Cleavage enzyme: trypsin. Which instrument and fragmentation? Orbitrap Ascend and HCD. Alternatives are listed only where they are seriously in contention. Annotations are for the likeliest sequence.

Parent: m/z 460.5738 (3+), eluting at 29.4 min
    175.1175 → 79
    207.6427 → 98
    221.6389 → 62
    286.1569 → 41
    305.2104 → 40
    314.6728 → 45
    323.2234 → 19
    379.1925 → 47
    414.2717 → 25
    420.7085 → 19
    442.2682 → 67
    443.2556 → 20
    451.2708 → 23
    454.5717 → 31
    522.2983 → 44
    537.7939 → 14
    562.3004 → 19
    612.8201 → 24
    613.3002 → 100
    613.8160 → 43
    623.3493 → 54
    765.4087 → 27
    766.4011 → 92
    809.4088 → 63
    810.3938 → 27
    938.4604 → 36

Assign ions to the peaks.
{"y1 +R": 175.12, "y3 +YI": 451.27, "y4 +A": 522.30, "y5 +T": 623.35, "y7 +GE": 809.41, "y8 +E": 938.46, "b1 +[TMTpro]-H": 442.27, "b1^2+": 221.64, "b2^2+ +E": 286.16, "b3^2+ +G": 314.67, "b4^2+ +E": 379.19, "b5-H2O^2+": 420.71, "a1": 414.27, "p-H2O^3+": 454.57, "whole tag": 305.21}

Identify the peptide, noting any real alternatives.
#1 [TMTpro]-HEGETAYIR | 99%

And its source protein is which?
Serine/arginine-rich splicing factor 1 (SRSF1, Q07955, Homo sapiens), residues 183 to 191; number of other genes with the same peptide: 1.

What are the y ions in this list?
y1, y3, y4, y5, y7 and y8.

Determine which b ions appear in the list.
b1, b2, b3 and b4.